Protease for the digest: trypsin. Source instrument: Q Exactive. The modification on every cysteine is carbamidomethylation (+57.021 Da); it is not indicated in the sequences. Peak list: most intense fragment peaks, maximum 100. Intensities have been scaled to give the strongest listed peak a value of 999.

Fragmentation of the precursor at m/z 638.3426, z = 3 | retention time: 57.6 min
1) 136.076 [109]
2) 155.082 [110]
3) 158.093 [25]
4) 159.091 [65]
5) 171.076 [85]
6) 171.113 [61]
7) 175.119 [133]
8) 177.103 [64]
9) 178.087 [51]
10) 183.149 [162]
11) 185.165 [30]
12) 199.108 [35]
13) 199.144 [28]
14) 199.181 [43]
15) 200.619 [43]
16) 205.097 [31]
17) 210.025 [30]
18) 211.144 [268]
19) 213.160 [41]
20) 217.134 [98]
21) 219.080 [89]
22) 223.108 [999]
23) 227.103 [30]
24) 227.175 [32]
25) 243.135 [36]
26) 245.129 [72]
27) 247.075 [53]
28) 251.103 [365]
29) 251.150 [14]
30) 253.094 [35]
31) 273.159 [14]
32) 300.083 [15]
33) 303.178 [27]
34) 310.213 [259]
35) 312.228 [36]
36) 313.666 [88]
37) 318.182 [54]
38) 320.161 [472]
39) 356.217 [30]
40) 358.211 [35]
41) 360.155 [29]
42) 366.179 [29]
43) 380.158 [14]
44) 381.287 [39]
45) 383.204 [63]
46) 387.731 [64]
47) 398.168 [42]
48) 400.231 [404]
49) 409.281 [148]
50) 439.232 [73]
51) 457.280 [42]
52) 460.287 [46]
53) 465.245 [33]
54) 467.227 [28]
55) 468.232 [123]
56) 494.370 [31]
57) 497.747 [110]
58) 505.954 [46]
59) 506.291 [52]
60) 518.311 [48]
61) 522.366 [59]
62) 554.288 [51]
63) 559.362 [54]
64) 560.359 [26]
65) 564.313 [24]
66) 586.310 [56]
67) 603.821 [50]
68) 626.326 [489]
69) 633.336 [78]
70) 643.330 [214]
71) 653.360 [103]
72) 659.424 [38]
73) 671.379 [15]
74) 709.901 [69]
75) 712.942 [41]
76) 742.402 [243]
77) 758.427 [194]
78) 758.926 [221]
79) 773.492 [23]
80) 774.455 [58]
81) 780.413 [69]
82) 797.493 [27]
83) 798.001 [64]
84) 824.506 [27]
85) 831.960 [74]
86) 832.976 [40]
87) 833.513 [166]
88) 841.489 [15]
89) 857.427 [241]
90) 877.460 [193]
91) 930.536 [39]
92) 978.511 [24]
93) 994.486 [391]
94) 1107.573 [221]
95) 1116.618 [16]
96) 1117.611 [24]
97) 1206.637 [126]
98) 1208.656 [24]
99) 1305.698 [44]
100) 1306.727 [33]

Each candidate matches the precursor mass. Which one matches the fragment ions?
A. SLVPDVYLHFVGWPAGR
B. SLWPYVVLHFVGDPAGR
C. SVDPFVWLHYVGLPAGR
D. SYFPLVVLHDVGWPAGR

Chosen: D (SYFPLVVLHDVGWPAGR). Series b and y, matched ions: 7 for A, 5 for B, 4 for C and 21 for D.

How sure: very strong
Peaks accounted for: 223.108: a2+, 400.231: y4+, 994.486: y9+, 251.103: b2+, 211.144: int PL, 310.213: int PLV, 742.402: y7+, 857.427: y8+, 758.926: y14++ isotope, 1107.573: y10+, 643.330: y6+, 758.427: y14++, 183.149: int PL-CO, 409.281: int PLVV, 175.119: y1+, 1206.637: y11+, 497.747: y9++, 136.076: immonium Y, 653.360: y12++, 217.134: int FP-CO, 831.960: y15++, 245.129: int FP, 709.901: y13++, 159.091: immonium W, 383.204: y4-NH3+, 522.366: int PLVVL, 586.310: y5+, 506.291: y14+++ isotope, 554.288: y10++, 603.821: y11++, 505.954: y14+++, 1305.698: y12+, 200.619: y4++, 457.280: int FPLV, 398.168: b3+, 213.160: int LV, 659.424: int PLVVLH, 312.228: int LVV, 253.094: int HD, 358.211: int FPL, 465.245: int VLHD, 185.165: int LV-CO, 366.179: int LHD, 199.144: int VV, 303.178: y3+, 158.093: y1-NH3+, 251.150: int LH, 380.158: b3-H2O+
Probably co-isolated: GFIEQGTTTTPFDMLVR, charge 3, m/z 638.32; its peaks: 205.097: b2+, 318.182: b3+, 518.311: y4+, 633.336: y5+, 780.413: y6+, 877.460: y7+, 978.511: y8+